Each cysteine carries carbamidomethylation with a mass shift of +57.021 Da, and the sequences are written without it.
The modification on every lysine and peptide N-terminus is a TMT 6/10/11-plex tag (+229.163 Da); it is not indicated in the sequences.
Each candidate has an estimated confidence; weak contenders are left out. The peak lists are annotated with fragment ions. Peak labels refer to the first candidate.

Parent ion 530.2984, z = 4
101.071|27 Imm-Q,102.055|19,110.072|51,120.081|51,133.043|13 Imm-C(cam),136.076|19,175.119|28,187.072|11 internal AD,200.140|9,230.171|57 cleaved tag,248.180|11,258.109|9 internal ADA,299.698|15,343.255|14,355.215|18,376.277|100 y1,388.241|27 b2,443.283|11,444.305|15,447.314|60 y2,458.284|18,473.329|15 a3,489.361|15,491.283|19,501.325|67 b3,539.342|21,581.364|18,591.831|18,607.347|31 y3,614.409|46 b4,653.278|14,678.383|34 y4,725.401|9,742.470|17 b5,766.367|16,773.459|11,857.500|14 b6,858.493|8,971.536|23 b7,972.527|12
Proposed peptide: SALLQDNIADAVACAK, secure, 99%
Modifications: only the fixed ones
Monoisotopic mass: 2117.1556 Da
Mass error: +4.2 ppm
Intensity explained: 56%
Bonds covered: 10 of 15
Source protein: Lysozyme C (LYZ, P61626)
Observed mass: 2117.164 Da
Peptide ends: one end was not made by the enzyme
Order taken from the database: S1-A2, I8-V12

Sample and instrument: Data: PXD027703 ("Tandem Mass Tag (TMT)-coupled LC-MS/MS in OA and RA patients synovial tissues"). The sample comes from Homo sapiens. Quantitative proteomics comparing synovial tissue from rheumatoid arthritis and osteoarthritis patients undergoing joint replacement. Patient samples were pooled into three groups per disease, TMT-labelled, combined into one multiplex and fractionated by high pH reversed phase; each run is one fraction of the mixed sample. Recorded for this sample: run type: fraction series; material: synovial tissue; mixed groups: rheumatoid arthritis pools and osteoarthritis pools; extract: high pH reversed-phase peptide fraction. The digestion used trypsin. MS instrument: Q Exactive | fragmentation: HCD.